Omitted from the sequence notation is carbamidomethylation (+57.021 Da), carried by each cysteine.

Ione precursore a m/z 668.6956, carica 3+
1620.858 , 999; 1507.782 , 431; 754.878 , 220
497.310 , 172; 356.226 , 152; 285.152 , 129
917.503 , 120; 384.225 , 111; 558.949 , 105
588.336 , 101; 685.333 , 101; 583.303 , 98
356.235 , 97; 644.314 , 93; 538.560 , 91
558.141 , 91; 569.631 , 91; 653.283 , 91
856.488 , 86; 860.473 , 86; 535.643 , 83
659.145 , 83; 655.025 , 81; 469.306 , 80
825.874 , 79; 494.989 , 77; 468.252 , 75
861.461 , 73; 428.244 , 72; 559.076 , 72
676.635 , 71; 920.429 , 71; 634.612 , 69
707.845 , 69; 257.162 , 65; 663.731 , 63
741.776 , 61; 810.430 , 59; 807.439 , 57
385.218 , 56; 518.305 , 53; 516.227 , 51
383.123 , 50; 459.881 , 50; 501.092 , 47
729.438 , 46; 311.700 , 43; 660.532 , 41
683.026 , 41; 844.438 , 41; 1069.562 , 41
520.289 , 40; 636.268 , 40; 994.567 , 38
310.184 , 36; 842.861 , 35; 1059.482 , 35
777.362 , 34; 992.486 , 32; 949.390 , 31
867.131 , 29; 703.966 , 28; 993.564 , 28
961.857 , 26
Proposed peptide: GLNVLN[Deamidated]GELTHPAVAEALGK (confidence 0.50); or something else (confidence 0.50)
Neutral mass: 2003.065 Da
Fragment ions:
1620.858 , 999 (y16); 1507.782 , 431 (y15); 754.878 , 220 (n/a)
497.310 , 172 (b5); 356.226 , 152 (n/a); 285.152 , 129 (b3)
917.503 , 120 (y18²⁺); 384.225 , 111 (b4); 558.949 , 105 (n/a)
588.336 , 101 (y6); 685.333 , 101 (n/a); 583.303 , 98 (n/a)
356.235 , 97 (n/a); 644.314 , 93 (n/a); 538.560 , 91 (n/a)
558.141 , 91 (n/a); 569.631 , 91 (n/a); 653.283 , 91 (n/a)
856.488 , 86 (n/a); 860.473 , 86 (y17²⁺); 535.643 , 83 (n/a)
659.145 , 83 (n/a); 655.025 , 81 (n/a); 469.306 , 80 (n/a)
825.874 , 79 (n/a); 494.989 , 77 (n/a); 468.252 , 75 (n/a)
861.461 , 73 (n/a); 428.244 , 72 (y9²⁺); 559.076 , 72 (n/a)
676.635 , 71 (n/a); 920.429 , 71 (n/a); 634.612 , 69 (n/a)
707.845 , 69 (n/a); 257.162 , 65 (a3); 663.731 , 63 (n/a)
741.776 , 61 (n/a); 810.430 , 59 (n/a); 807.439 , 57 (n/a)
385.218 , 56 (n/a); 518.305 , 53 (n/a); 516.227 , 51 (n/a)
383.123 , 50 (n/a); 459.881 , 50 (n/a); 501.092 , 47 (n/a)
729.438 , 46 (n/a); 311.700 , 43 (n/a); 660.532 , 41 (n/a)
683.026 , 41 (n/a); 844.438 , 41 (b17²⁺); 1069.562 , 41 (n/a)
520.289 , 40 (n/a); 636.268 , 40 (n/a); 994.567 , 38 (n/a)
310.184 , 36 (n/a); 842.861 , 35 (n/a); 1059.482 , 35 (n/a)
777.362 , 34 (n/a); 992.486 , 32 (n/a); 949.390 , 31 (n/a)
867.131 , 29 (n/a); 703.966 , 28 (n/a); 993.564 , 28 (n/a)
961.857 , 26 (n/a)

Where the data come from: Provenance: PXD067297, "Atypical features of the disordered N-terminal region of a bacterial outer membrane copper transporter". Species: Caulobacter vibrioides NA1000. Recorded for this sample: strain: NA1000; medium: PYE. Cleavage enzyme: trypsin. The instrument in this experiment was timsTOF Pro.